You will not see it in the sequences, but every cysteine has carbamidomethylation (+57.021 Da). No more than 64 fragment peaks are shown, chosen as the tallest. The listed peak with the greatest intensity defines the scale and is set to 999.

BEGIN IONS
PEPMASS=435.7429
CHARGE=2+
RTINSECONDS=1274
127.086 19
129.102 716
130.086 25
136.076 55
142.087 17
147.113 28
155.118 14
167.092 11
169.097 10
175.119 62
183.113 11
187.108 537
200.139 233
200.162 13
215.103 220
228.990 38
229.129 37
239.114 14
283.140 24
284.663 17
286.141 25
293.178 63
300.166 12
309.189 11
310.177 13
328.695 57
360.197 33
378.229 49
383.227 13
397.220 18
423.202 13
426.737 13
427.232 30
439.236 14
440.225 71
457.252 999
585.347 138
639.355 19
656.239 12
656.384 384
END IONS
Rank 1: DVAKPGQR
Confidence in the match: 99%
Chemical formula: C36H63N13O12
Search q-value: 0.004
Peptide ends: one end was not made by the enzyme
Order not fixed by the main ion series: G6-Q7
Fragment assignments:
ion	m/z
y1	175.119
y3	360.197
y4	457.252
y4++	229.129
y5	585.347
y5++	293.178
y6	656.384
y6++	328.695
y7++	378.229
b2	215.103
b3	286.141
y4-NH3	440.225
y6-NH3	639.355
a2	187.108
precursor-H2O++	426.737
precursor-NH3++	427.232
internal-AK	200.139
internal-PGQ	283.140

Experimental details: The sample: organism: Metallosphaera javensis; material: whole cells; treatment: none (host monoculture). Proteins were cut into peptides with trypsin. MS/MS on Orbitrap Exploris 480, fragmentation by HCD.